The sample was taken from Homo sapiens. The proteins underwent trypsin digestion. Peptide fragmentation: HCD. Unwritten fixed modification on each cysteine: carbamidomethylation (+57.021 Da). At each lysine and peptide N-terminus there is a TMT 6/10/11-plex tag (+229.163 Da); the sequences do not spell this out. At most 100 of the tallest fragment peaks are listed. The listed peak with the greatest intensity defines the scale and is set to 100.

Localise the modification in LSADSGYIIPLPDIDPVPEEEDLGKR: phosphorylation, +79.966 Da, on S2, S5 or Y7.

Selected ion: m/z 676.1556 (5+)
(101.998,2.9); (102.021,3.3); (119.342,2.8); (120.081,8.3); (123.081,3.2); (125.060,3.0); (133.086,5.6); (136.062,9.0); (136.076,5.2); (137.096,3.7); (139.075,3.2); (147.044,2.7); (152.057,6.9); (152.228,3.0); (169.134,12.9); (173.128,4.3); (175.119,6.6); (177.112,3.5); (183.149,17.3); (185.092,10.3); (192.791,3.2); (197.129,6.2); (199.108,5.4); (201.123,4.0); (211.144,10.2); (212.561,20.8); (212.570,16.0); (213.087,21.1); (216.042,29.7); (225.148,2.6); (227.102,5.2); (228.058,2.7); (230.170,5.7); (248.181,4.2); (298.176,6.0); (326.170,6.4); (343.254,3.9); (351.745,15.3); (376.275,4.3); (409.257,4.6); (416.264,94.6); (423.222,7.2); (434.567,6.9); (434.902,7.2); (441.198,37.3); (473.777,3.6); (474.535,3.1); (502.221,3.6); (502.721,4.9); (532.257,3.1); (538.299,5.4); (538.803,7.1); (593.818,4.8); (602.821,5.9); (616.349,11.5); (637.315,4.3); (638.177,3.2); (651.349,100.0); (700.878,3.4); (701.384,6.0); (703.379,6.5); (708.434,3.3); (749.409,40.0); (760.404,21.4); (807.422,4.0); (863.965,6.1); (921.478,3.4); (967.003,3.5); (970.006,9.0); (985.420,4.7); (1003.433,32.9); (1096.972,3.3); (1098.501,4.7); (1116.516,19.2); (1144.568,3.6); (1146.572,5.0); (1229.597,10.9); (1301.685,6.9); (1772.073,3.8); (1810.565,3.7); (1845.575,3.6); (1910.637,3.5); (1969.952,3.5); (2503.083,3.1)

It sits on Y7: LSADSGY[+79.9663]IIPLPDIDPVPEEEDLGKR. b5+ at 703.379 and b6+ at 760.404 will fit Y7 but will not fit S5. The evidence from b4+ at 616.349, b5+ at 703.379 and b6+ at 760.404 fits Y7 and not S2.

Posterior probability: 99%
Ion assignments: 136.076 imm(Y); 175.119 y1+; 216.042 imm(Y(ph)); 230.170 cleaved tag; 326.170 LPD internal; 343.254 b1+; 351.745 y4++; 409.257 y5++; 423.222 PLPD internal; 434.567 y9+++; 434.902 y9+++ M+1; 441.198 PDID internal; 473.777 y6++; 538.299 y7++; 538.803 y7++ M+1; 593.818 y8-H2O++; 602.821 y8++; 616.349 b4+; 637.315 PDIDPV internal; 651.349 y9++; 700.878 y10++; 703.379 b5+; 749.409 y11++; 760.404 b6+; 985.420 b7-H2O+; 1003.433 b7+; 1098.501 b8-H2O+; 1116.516 b8+; 1229.597 b9+; 1301.685 y9+